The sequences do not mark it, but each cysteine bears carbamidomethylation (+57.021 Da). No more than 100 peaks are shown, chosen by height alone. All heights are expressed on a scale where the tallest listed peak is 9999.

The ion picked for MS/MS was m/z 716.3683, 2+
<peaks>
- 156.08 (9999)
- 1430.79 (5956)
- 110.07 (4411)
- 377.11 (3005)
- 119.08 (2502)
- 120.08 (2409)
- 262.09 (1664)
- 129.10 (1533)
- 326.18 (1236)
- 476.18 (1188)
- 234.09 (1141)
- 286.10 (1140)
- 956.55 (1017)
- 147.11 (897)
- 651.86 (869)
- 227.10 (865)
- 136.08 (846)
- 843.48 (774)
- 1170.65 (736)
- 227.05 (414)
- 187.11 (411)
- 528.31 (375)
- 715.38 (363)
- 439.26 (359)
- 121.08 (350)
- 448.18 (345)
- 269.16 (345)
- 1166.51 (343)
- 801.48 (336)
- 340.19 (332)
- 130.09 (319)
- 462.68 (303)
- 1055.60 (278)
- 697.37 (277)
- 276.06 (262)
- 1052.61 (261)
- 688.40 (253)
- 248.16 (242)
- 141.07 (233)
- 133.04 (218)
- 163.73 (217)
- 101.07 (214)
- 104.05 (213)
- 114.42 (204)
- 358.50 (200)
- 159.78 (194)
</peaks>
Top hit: TCDVLKEFLGLH
Chance of being right: 0.99
Monoisotopic mass: 1430.7228 Da
Bond coverage: 8 of 11
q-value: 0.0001
From protein: WAP, Kazal, immunoglobulin, Kunitz and NTR domain-containing protein 2 (WFIKKN2, Q8TEU8)
Location: 565-576
Neutral mass: 1430.722 Da
Order not fixed by the main ion series: T1-C2, K6-F8
Labelled peaks:
* 110.07 = H immonium
* 120.08 = F immonium
* 121.08 = F immonium+i
* 133.04 = C(cam) immonium
* 156.08 = y1
* 234.09 = a2
* 262.09 = b2
* 269.16 = y2
* 276.06 = CD internal
* 326.18 = y3
* 377.11 = b3
* 439.26 = y4
* 448.18 = a4
* 476.18 = b4
* 528.31 = y9^2
* 697.37 = y6-18
* 843.48 = y7
* 956.55 = y8
* 1170.65 = y10

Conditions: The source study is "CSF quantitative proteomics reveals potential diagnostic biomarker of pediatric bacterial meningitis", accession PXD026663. The biological material was derived from Homo sapiens. The peptides come from proteins digested with trypsin. The instrument used was Q Exactive. Fragment m/z values are singly charged equivalents where a charge could be assigned, and as recorded otherwise.